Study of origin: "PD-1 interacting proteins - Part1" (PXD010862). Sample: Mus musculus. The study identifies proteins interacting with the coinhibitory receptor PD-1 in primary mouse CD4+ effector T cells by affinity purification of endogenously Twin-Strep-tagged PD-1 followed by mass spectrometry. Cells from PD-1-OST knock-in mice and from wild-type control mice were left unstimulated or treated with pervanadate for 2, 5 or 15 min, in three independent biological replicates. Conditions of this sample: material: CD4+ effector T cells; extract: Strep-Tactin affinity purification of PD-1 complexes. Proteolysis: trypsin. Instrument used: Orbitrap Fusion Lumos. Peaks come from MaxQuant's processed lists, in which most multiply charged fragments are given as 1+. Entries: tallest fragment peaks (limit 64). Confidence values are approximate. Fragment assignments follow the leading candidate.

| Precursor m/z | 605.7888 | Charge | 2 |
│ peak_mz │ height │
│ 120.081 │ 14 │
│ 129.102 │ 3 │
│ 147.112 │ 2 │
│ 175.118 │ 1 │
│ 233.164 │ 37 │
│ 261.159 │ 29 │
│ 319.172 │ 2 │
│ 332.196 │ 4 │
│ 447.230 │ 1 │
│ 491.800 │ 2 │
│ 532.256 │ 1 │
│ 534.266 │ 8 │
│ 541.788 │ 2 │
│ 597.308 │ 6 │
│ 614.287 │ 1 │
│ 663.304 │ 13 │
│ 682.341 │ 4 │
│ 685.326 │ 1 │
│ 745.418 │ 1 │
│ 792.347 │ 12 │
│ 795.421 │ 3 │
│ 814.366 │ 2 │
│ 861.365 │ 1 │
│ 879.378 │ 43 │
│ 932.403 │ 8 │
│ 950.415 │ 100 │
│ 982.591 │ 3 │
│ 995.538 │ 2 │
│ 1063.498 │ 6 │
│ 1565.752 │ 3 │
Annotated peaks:
120.081	imm(F)
175.118	y1
233.164	a2
261.159	b2
319.172	y3
332.196	b3
447.230	y4
532.256	y10 2+
534.266	y5
663.304	y6
792.347	y7
861.365	y8-H2O
879.378	y8
932.403	b9-NH3
950.415	y9
1063.498	y10
Possible identities:
- FLASEESQGSR (very high, 99%)
Modifications: none; Theoretical neutral mass: 1209.5626 Da; Precursor mass error: +0.4 ppm; Share of listed intensity explained: 89%; Bond coverage: 9 of 10; From protein: Interleukin-2 receptor subunit alpha (Il2ra, P01590); Taxon: Mus musculus; Order taken from the database: G9-S10